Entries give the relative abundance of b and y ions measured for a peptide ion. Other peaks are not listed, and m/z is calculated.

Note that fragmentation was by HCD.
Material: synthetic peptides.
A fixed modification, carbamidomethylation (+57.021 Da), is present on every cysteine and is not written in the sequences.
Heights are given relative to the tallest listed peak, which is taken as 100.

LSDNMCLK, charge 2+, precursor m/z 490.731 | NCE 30
(147.113 6) "y1", (201.123 15) "b2", (260.197 4) "y2", (420.228 14) "y3", (551.268 10) "y4"
(665.311 19) "y5", (721.264 1) "b6", (780.338 55) "y6", (867.370 100) "y7"

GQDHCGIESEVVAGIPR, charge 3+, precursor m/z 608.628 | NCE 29
(175.119 4) "y1", (186.087 1) "b2", (272.172 16) "y2", (306.695 5) "y6^2", (328.116 4) "b6^2"
(385.256 5) "y3", (442.277 83) "y4", (449.180 5) "b8^2", (492.696 5) "b9^2", (513.314 100) "y5"
(557.217 26) "b10^2", (606.751 18) "b11^2", (612.383 88) "y6", (655.225 2) "b6", (656.285 4) "b12^2"
(711.451 25) "y7", (768.309 15) "b7", (819.899 1) "y15^2", (840.494 3) "y8", (897.352 21) "b8"
(927.526 4) "y9", (984.384 8) "b9", (1113.427 36) "b10", (1212.495 23) "b11"

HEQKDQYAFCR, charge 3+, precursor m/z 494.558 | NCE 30
(175.119 10) "y1", (241.613 2) "y3^2", (267.109 22) "b2", (277.131 2) "y4^2", (319.648 21) "b5^2"
(335.150 16) "y2", (383.678 6) "b6^2", (395.167 13) "b3", (465.209 9) "b7^2", (482.218 58) "y3"
(500.728 4) "b8^2", (523.262 5) "b4", (544.253 6) "y8^2", (553.255 100) "y4", (574.262 2) "b9^2"
(608.282 4) "y9^2", (638.289 8) "b5", (672.804 8) "y10^2", (716.318 56) "y5", (766.348 5) "b6"
(844.377 13) "y6", (959.404 12) "y7", (1087.499 3) "y8"

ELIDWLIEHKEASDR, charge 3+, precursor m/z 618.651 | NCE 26
(175.119 10) "y1", (243.134 25) "b2", (353.180 4) "y6^2", (421.709 10) "y7^2", (448.215 2) "y4"
(486.231 8) "y8^2", (542.773 29) "y9^2", (577.258 6) "y5", (599.315 49) "y10^2", (692.354 41) "y11^2"
(705.353 2) "y6", (749.868 100) "y12^2", (806.410 73) "y13^2", (842.411 6) "y7", (862.952 4) "y14^2"
(971.454 2) "y8"